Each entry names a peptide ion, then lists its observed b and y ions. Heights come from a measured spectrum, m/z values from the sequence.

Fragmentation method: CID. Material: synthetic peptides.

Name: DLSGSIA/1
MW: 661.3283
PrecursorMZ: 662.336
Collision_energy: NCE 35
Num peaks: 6
316.150 2 b3
347.193 2 y4
373.172 2 b4
434.225 10 y5
460.204 23 b5
573.288 100 b6

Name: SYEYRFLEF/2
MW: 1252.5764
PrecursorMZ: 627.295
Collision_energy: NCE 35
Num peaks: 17
251.103 19 b2
295.129 17 y2
380.145 9 b3
408.213 4 y3
480.235 4 b7++
502.248 9 y7++
543.209 21 b4
544.756 80 b8++
555.281 14 y4
583.779 5 y8++
699.310 16 b5
711.382 15 y5
846.378 13 b6
874.446 28 y6
959.462 100 b7
1003.488 44 y7
1088.505 69 b8

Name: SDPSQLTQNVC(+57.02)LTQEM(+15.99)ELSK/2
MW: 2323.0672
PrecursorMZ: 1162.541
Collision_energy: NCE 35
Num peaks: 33
347.229 1 y3
476.271 2 y4
515.210 2 b5
623.307 6 y5
628.294 10 b6
729.341 9 b7
734.345 2 y12++
752.349 11 y6
798.374 2 y13++
857.400 14 b8
880.408 16 y7
905.440 3 y15++
969.469 7 y16++
971.443 10 b9
981.456 36 y8
1012.985 2 y17++
1061.511 100 y18++
1070.511 50 b10
1094.540 15 y9
1119.025 8 y19++
1230.542 7 b11
1254.570 71 y10
1343.626 15 b12
1353.639 22 y11
1444.674 10 b13
1467.682 36 y12
1572.732 6 b14
1595.740 18 y13
1696.788 31 y14
1701.775 5 b15
1809.872 11 y15
1848.810 1 b16
1977.853 3 b17

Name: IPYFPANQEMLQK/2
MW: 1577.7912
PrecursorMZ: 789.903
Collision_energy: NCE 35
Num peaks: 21
374.207 4 b3
388.255 2 y3
519.296 4 y4
521.276 13 b4
529.769 15 y9++
603.303 11 y10++
648.339 3 y5
684.834 3 y11++
689.366 2 b6
733.361 48 y12++
776.397 2 y6
890.440 4 y7
931.467 1 b8
961.477 4 y8
1058.530 100 y9
1060.510 6 b9
1191.550 4 b10
1205.598 17 y10
1304.634 3 b11
1368.662 10 y11
1432.693 2 b12

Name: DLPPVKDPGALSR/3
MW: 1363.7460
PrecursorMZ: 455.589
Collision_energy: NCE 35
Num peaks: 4
229.118 20 b2
446.272 20 y4
520.298 33 y10++
568.825 100 y11++

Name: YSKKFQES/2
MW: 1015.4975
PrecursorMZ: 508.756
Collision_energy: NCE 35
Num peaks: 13
251.103 40 b2
363.151 6 y3
379.198 7 b3
383.708 74 y6++
391.713 26 b6++
427.224 36 y7++
456.235 100 b7++
638.314 70 y5
654.361 5 b5
766.409 41 y6
782.420 32 b6
853.441 55 y7
911.462 9 b7